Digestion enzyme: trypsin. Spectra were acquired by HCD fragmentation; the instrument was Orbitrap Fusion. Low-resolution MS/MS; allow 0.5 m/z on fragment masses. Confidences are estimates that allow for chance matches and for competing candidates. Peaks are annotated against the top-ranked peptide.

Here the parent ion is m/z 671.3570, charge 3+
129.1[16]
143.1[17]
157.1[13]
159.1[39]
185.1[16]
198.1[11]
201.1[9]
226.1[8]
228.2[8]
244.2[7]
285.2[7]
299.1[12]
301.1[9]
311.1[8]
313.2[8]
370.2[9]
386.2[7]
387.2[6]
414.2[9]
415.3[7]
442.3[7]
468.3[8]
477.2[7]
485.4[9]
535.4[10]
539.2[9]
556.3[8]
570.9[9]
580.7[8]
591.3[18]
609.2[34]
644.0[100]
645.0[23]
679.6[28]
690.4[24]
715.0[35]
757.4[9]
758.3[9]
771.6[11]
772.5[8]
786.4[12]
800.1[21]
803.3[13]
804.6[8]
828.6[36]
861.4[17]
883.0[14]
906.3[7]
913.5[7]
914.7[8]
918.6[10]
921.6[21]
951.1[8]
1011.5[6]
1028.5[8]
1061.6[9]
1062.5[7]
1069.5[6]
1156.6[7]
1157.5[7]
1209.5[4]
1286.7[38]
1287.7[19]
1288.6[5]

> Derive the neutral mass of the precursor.
2011.049 Da, which is the difference m/z − 1.00728 multiplied by 3.

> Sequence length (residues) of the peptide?
21 residues.

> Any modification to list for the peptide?
The answer is no.

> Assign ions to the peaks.
* 861.4 = y8
* 1061.6 = y10 +SL
* 1286.7 = y13 +PGA
* 644.0 = y13^2
* 679.6 = y14^2 +A
* 715.0 = y15^2 +A
* 477.2 = y15^3
* 771.6 = y16^2 +L
* 800.1 = y17^2 +G
* 828.6 = y18^2 +G
* 921.6 = y19^2 +W
* 414.2 = b4
* 129.1 = y1-H2O
* 786.4 = y7-H2O
* 143.1 = a2
* 386.2 = a4
* 556.3 = a6
* 159.1 = immonium W
* 1062.5 = y10+i
* 1287.7 = y13+i

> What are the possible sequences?
AVWGGLAAPGASLGSGRVEEK
Conf.: confident

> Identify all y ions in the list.
y8, y10, y13, y14, y15, y16, y17, y18 and y19.

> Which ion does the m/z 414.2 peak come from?
The peak at m/z 414.2 is b4: the first 4 residues (AVWG), charge 1+.

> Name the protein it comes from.
tRNA (guanosine(18)-2'-O)-methyltransferase TARBP1 (TARBP1, Q13395), residues 209 to 229.

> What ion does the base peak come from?
The annotation at m/z 644.0 is y13^2, which stands for the last 13 residues (PGASLGSGRVEEK), charge 2+.